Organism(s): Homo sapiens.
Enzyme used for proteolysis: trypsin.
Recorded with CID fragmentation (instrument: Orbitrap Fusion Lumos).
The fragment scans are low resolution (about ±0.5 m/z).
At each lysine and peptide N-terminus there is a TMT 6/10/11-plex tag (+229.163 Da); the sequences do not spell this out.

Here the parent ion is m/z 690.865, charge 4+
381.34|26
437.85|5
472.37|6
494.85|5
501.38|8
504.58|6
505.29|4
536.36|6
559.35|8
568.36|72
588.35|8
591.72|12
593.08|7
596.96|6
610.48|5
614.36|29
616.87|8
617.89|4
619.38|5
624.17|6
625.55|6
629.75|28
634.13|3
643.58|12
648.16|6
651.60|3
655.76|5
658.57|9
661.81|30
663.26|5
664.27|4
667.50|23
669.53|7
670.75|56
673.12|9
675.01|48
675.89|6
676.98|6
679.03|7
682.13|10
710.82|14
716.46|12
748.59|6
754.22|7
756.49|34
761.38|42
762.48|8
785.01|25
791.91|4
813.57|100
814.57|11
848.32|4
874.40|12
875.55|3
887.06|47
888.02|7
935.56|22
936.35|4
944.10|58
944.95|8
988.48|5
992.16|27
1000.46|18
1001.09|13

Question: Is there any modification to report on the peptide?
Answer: Yes. Reportable: oxidation on M5 and oxidation on M8.

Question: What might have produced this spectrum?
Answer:
* TGILM(ox)LNM(ox)GGPETLGDVHDFLLR (99%)

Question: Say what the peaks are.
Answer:
- b5^2, 381.34
- b3, 501.38
- b8^2, 568.36
- y16^3, 591.72
- b4, 614.36
- y17^3, 629.75
- y11^2, 643.58
- y5, 663.26
- y18^3, 667.50
- y19^3, 716.46
- y13^2, 756.49
- b5, 761.38
- b5 isotope, 762.48
- y14^2, 785.01
- y15^2, 813.57
- b6, 874.40
- b6 isotope, 875.55
- y16^2, 887.06
- y17^2, 944.10
- b7, 988.48
- y18^2, 1000.46

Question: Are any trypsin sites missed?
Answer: No site was missed.